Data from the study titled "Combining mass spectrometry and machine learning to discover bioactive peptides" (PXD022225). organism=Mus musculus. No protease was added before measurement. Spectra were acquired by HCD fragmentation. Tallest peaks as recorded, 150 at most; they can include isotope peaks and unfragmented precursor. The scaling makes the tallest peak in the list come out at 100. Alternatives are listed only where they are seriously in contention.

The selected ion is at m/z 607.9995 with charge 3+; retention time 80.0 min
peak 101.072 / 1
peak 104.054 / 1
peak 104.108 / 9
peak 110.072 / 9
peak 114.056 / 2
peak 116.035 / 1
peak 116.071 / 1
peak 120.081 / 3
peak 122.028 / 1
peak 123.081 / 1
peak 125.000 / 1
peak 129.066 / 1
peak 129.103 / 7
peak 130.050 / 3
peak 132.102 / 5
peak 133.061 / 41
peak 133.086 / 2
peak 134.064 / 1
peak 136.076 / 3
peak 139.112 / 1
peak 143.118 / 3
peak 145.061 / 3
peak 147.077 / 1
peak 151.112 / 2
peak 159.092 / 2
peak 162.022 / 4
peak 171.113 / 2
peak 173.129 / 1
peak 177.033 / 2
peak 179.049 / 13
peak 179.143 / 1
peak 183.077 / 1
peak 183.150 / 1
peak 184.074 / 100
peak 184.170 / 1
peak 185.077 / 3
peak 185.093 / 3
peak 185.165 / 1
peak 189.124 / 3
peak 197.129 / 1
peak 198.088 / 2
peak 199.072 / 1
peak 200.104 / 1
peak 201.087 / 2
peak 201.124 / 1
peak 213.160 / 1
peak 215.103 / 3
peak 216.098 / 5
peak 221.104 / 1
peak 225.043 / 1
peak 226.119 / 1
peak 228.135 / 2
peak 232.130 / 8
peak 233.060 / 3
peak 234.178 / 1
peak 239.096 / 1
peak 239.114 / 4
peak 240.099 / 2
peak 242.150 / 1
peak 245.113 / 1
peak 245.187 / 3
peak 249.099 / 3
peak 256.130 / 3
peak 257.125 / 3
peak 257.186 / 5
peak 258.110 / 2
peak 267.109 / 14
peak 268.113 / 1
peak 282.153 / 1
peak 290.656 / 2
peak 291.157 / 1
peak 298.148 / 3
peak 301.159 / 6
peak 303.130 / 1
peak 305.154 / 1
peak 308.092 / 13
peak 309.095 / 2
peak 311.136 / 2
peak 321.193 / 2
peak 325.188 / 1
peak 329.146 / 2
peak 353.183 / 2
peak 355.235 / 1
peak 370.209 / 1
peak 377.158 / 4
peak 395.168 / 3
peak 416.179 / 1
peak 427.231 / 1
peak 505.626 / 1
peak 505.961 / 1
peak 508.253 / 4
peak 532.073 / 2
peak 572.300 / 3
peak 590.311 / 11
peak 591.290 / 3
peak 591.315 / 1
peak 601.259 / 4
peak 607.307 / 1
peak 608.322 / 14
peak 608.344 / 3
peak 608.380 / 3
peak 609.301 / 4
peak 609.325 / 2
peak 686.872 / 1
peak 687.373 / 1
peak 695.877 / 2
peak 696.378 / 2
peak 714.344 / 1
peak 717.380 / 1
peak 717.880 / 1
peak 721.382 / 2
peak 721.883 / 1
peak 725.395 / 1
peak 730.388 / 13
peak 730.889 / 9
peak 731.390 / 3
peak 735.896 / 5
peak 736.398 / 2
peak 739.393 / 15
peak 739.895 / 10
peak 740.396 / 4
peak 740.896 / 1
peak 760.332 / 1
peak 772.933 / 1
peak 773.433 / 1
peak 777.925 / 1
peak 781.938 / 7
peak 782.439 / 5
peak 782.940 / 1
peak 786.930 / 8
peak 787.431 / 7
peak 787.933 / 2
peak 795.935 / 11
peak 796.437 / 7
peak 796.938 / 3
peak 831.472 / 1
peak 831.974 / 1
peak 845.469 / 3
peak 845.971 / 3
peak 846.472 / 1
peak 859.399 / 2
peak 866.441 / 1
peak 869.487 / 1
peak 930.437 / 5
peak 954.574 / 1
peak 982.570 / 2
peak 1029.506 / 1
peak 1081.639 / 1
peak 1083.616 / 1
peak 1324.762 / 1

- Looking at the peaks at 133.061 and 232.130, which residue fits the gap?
  Between the peaks lies a gap of 99.069, matching valine (V), for which the residue mass is 99.068.

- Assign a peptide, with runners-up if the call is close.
  HEQLTPLVRSAGTSLVN (almost certain)

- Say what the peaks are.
  y1 133.061, y2 232.130, y6 590.311, b2 267.109, b3 395.168, b3 2+ 198.088, b4 508.253, b5 2+ 305.154, b13 2+ 695.877, b14 2+ 739.393, b15 2+ 795.935, b16 2+ 845.469, y1-NH3 116.035, y2-NH3 215.103, y6-H2O 572.300, b2-H2O 249.099, b3-H2O 377.158, b5-H2O 591.290, b13-H2O 2+ 686.872, b14-H2O 2+ 730.388, b15-H2O 2+ 786.930, a2 239.114, internal SAG 216.098, Q immonium 101.072, H immonium 110.072, y1 isotope 134.064, b2 isotope 268.113, y6 isotope 591.315, b13-H2O 2+ isotope 687.373, b13 2+ isotope 696.378, b14-H2O 2+ isotope 730.889, b14-H2O 2+ 2nd isotope 731.390, b14 2+ isotope 739.895, b14 2+ 2nd isotope 740.396, b14 2+ 3rd isotope 740.896, b15-H2O 2+ isotope 787.431, b15-H2O 2+ 2nd isotope 787.933, b15 2+ isotope 796.437, b15 2+ 2nd isotope 796.938, b16 2+ isotope 845.971, b16 2+ 2nd isotope 846.472

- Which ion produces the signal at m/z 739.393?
  m/z 739.393 represents b14 2+, namely the first 14 residues (HEQLTPLVRSAGTS), charge 2+.

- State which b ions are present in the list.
  b2, b3, b4, b5, b13, b14, b15 and b16.

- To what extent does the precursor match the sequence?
  With a calculated m/z of 607.9988, the error comes to +1.2 ppm.